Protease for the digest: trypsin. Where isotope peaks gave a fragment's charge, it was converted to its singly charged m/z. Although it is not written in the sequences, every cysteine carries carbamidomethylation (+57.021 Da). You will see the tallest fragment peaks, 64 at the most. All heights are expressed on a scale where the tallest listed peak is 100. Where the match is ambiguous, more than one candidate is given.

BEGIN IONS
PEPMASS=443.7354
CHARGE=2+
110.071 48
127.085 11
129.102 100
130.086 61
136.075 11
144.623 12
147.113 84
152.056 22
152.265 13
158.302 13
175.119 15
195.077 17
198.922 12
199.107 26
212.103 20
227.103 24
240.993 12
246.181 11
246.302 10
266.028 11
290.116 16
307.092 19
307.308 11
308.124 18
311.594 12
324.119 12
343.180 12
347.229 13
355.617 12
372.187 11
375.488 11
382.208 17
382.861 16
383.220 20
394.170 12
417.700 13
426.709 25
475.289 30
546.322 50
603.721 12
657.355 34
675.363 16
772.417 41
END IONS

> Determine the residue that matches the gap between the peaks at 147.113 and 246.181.
Taking the difference yields 99.068, in agreement with valine (V), residue mass 99.068.

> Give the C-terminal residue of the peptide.
Lysine, i.e. K.

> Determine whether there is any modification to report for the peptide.
Nope.

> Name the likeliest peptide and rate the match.
* NPEAGATVK - almost certain, 99%

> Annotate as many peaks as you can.
- y1-H2O, 129.102
- y1-NH3, 130.086
- y1, 147.113
- b2-NH3, 195.077
- internal PE-CO, 199.107
- b2, 212.103
- internal PE, 227.103
- y2, 246.181
- b3-NH3, 324.119
- y3, 347.229
- b4-H2O, 394.170
- y5, 475.289
- y6, 546.322
- y7-H2O, 657.355
- y7, 675.363
- y8, 772.417

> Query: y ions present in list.
y1, y2, y3, y5, y6, y7 and y8.